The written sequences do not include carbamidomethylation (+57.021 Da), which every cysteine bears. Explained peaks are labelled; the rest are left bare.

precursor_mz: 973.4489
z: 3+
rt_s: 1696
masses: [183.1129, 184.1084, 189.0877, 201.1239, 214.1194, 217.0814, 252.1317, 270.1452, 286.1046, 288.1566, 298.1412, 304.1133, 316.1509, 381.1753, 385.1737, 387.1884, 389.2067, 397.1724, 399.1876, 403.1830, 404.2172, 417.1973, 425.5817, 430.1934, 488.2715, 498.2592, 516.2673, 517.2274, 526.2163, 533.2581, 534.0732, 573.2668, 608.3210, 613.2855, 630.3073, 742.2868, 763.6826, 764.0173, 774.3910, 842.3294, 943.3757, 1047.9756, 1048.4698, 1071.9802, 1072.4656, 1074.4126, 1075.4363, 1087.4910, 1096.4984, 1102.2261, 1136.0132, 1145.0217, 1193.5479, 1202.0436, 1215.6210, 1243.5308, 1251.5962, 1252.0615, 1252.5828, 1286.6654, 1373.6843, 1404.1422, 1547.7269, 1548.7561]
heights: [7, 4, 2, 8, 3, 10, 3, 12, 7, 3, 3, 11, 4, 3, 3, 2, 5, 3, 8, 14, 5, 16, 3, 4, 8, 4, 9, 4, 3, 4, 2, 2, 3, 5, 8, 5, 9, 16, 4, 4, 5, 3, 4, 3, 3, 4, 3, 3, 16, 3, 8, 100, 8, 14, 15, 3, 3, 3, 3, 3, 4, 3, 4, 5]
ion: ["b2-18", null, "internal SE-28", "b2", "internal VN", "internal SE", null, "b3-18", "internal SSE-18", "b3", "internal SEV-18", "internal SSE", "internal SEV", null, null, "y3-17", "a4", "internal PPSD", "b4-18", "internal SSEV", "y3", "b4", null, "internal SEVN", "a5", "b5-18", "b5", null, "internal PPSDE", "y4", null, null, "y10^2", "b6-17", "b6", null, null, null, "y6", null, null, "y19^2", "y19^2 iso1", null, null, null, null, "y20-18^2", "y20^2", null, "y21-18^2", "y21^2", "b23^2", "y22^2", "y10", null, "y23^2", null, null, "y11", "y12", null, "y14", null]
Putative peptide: ISSEVNPPSDETDSSSAPSKEQLEQEK
Estimated probability: 99%
Modified residues: none
Error: -2.2 ppm
Explained intensity: 79%
Cleavages seen: 14 of 26
From protein: Eukaryotic translation initiation factor 4 gamma 2 (EIF4G2, P78344)
Position in protein: 780-806
Peptide ends: one end was not made by the enzyme
Order not shown by the fragments: I1-S2, S9-D13, P18-E21, Q22-L23, Q25-K27

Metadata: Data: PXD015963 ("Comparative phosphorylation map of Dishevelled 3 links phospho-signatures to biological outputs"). Organism(s): Homo sapiens. Sample conditions: strain: HEK293T; material: cells, anti-FLAG immunoprecipitate (DVL3 gel band); genotype: FLAG-DVL3 overexpression; treatment: CK2α co-expression; extract: unenriched digest. Proteins were digested with trypsin. The measurements used LTQ Orbitrap Elite as the mass spectrometer and HCD for fragmentation.